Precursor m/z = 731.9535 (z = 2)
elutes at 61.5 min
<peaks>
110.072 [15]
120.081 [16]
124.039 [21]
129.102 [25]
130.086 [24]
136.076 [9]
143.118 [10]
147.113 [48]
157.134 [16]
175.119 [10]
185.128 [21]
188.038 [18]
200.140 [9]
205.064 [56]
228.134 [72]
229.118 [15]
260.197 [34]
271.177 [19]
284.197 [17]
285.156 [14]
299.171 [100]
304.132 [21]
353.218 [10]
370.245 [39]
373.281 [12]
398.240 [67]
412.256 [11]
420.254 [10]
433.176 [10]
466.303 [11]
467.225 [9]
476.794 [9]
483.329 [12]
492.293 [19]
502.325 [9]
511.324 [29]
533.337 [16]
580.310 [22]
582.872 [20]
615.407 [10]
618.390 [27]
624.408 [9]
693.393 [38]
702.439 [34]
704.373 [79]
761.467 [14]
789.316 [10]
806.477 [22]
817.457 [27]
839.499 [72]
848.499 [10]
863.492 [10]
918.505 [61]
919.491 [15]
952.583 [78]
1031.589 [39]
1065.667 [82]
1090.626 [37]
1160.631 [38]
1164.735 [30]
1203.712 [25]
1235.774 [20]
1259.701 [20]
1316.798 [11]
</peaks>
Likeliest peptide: GGIAVILHSLEILK (confidence 99%)
Chemical formula: C68H119N17O18; Mass error: +0.4 ppm; Explained intensity: 63%; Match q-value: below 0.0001; Source protein: M20/M25/M40 family metallo-hydrolase (H16_B1105, Q0K278); Observed mass: 1461.892 Da
Peaks accounted for: immonium H at 110.072, y_1-H2O at 129.102, y_1-NH3 at 130.086, y_1 at 147.113, int IA-CO at 157.134, int IA at 185.128, a_3 at 200.140, b_3 at 228.134, y_2 at 260.197, a_4 at 271.177, int IAV at 284.197, b_4 at 299.171, a_5 at 370.245, y_3 at 373.281, b_5 at 398.240, y_7^2 at 420.254, int HSLE at 467.225, y_8^2 at 476.794, a_6 at 483.329, y_4 at 502.325, b_6 at 511.324, y_9^2 at 533.337, y_10^2 at 582.872, y_5 at 615.407, y_11^2 at 618.390, b_7 at 624.408, y_6 at 702.439, b_8 at 761.467, y_7 at 839.499, b_9 at 848.499, y_8 at 952.583, y_9 at 1065.667, b_11 at 1090.626, y_10 at 1164.735, b_12 at 1203.712, y_11 at 1235.774, b_13 at 1316.798

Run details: Sampled organism(s): Cupriavidus necator H16. Conditions of this sample: strain: H16 (DSM 428); genome: GCA_000009285.2; material: whole cells; setting: chemostat steady state; medium: minimal medium, ammonium limitation (fructose carbon source); dilution rate: 0.25 per hour. Protease used: trypsin. The peptide ions were fragmented by HCD; the mass spectrometer was Q Exactive HF.